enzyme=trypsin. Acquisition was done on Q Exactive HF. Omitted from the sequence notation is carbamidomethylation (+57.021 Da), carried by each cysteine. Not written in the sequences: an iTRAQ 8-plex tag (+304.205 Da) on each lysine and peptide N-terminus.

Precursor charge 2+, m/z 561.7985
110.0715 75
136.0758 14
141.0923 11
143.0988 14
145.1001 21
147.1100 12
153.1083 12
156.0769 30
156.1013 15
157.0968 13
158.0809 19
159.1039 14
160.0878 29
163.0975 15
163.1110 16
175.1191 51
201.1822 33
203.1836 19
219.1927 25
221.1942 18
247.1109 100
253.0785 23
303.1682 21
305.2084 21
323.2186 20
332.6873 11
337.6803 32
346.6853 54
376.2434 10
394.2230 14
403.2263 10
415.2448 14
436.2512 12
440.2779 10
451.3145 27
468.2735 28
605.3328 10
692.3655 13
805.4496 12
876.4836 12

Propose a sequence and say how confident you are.
YHSLAPM [95%]

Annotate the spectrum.
imm. H = 110.07, imm. Y = 136.08, y2+ = 247.11, b4-H2O++ = 394.22, b4++ = 403.23, a1+ = 440.28, b1+ = 468.27, b2+ = 605.33, b3+ = 692.37, b4+ = 805.45, b5+ = 876.48

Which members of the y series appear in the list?
y2.